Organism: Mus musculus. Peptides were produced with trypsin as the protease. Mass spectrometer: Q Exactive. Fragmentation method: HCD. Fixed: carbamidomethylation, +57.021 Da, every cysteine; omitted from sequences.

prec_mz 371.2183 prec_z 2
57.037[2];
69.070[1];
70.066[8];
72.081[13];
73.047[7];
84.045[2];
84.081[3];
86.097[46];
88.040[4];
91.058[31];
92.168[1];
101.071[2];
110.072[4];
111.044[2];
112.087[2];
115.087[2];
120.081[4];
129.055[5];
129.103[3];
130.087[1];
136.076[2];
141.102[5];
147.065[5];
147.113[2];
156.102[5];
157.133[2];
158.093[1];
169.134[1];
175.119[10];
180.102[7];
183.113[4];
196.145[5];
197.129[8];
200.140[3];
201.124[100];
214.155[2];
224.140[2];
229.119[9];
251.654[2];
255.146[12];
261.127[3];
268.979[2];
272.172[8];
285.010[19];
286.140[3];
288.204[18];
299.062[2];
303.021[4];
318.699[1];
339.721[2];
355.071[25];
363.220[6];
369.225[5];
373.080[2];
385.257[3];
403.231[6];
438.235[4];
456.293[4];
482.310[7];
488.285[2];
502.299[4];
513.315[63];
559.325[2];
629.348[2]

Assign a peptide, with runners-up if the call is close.
DIGAIPR
ID confidence: fairly high

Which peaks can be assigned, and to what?
70.066 immonium P | 86.097 immonium L/I | 88.040 a(1) | 112.087 immonium R-NH3 | 158.093 y(1)-NH3 | 175.119 y(1) | 201.124 a(2) | 229.119 b(2) | 255.146 y(2)-NH3 | 272.172 y(2) | 286.140 b(3) | 385.257 y(3) | 456.293 y(4) | 513.315 y(5)

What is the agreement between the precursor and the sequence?
The deviation from the calculated m/z of 371.2163 is +5.3 ppm.

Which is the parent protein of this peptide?
Dihydropyrimidinase-related protein 5 (Dpysl5, Q9EQF6), residues 183 to 189.

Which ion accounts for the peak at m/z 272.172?
Peak at m/z 272.172, assigned y(2): the last 2 residues (PR), charge 1+.

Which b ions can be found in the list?
b2 and b3.